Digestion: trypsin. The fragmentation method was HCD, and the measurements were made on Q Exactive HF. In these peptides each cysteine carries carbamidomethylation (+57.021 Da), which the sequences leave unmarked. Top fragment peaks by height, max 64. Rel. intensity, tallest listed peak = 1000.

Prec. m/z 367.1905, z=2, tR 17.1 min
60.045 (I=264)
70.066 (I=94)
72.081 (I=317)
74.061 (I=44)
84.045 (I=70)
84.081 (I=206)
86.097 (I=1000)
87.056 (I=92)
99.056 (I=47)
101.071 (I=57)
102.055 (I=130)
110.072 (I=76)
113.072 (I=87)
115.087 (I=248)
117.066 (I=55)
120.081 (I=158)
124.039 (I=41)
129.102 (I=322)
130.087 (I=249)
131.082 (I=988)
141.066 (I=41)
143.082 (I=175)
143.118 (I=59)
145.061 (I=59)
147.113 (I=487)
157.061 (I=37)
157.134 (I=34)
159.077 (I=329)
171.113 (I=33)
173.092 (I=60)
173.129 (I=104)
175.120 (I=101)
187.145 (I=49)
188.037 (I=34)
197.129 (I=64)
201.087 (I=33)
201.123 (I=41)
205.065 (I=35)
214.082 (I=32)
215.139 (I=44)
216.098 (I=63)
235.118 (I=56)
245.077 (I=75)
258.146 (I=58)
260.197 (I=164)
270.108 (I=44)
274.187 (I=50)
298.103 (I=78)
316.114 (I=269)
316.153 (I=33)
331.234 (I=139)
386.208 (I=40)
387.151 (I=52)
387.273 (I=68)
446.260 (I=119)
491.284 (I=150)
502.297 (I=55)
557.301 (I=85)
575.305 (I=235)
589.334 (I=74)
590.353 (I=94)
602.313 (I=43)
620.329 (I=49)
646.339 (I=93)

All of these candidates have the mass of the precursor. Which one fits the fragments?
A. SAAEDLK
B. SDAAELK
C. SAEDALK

C, i.e. SAEDALK. The b and y ions that match come to 5 for A, 3 for B and 7 for C.

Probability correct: 99%
Fragment ions: {"y1": 147.113, "y2": 260.197, "y3": 331.234, "y4": 446.260, "y5": 575.305, "y6": 646.339, "b2": 159.077, "y1-H2O": 129.102, "y1-NH3": 130.087, "b2-H2O": 141.066, "b3-H2O": 270.108, "a1": 60.045, "a2": 131.082, "internal AE-CO": 173.092, "internal AE": 201.087, "internal ED": 245.077, "internal AED-H2O": 298.103, "internal AED": 316.114, "internal AEDA": 387.151, "Imm-E-H2O": 84.045, "Imm-K-NH3": 84.081, "Imm-L/I": 86.097, "Imm-E": 102.055}